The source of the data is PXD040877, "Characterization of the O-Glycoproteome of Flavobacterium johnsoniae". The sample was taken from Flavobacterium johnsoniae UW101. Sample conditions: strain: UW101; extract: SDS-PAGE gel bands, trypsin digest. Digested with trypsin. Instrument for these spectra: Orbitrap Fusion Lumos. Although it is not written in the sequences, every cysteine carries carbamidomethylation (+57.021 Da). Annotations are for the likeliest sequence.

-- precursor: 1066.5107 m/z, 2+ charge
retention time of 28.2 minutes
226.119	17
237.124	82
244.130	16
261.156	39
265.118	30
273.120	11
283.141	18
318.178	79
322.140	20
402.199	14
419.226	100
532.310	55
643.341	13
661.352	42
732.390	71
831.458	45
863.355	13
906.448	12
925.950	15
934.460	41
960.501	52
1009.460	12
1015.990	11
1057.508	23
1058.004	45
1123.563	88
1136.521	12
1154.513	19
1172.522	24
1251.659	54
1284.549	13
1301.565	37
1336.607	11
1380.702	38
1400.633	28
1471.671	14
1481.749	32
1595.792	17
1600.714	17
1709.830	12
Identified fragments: 237.124 a2 | 244.130 y2-NH3 | 261.156 y2 | 265.118 b2 | 273.120 internal GTN | 318.178 y3 | 322.140 b3 | 402.199 y4-NH3 | 419.226 y4 | 532.310 y5 | 643.341 y6-H2O | 661.352 y6 | 732.390 y7 | 831.458 y8 | 863.355 b8-H2O | 925.950 y17-NH3^2 | 934.460 y17^2 | 960.501 y9 | 1009.460 b9 | 1015.990 y18^2 | 1057.508 prec-H2O^2 | 1058.004 prec-NH3^2 | 1123.563 y10 | 1154.513 b10-H2O | 1172.522 b10 | 1251.659 y11 | 1284.549 b11-NH3 | 1301.565 b11 | 1380.702 y12 | 1400.633 b12 | 1471.671 b13 | 1481.749 y13 | 1595.792 y14 | 1600.714 b14 | 1709.830 y15
Candidate: TYGTNNTEKYEVAELTGNK [99%]
Monoisotopic mass: 2131.0069 Da; Bond coverage: 17 of 18; From protein: Hypothetical lipoprotein (Fjoh_1606, A5FJI1); Position in protein: 102-120; Neutral mass: 2131.007 Da; Residues the ladder does not order: N18-K19